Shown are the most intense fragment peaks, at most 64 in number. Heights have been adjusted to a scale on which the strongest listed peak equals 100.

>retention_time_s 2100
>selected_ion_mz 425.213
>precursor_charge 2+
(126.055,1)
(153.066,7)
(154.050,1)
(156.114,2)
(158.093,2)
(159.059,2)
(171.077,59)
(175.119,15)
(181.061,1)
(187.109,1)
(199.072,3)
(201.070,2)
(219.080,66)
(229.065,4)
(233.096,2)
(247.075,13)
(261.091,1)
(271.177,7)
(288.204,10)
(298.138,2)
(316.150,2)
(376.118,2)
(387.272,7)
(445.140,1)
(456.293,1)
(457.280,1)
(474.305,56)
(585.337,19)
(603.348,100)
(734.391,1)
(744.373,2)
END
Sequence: DMESVLR (prob. 99%)
Chemical formula: C34H60N10O13S
Calculated monoisotopic mass: 848.4062 Da
Explained intensity: 80%
Observed mass: 848.411 Da
Order not shown by the fragments: none
Peak assignments:
y1: 175.119
y2: 288.204
y3: 387.272
y4: 474.305
y5: 603.348
y6: 734.391
b2: 247.075
b3: 376.118
y1-NH3: 158.093
y2-NH3: 271.177
y4-H2O: 456.293
y4-NH3: 457.280
y5-H2O: 585.337
b2-H2O: 229.065
b4-H2O: 445.140
a2: 219.080
internal SV: 187.109
internal ME-CO: 233.096
internal ME: 261.091
internal ESV-H2O: 298.138
internal ESV: 316.150

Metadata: The material is from Homo sapiens. Tandem mass spectra were obtained by HCD.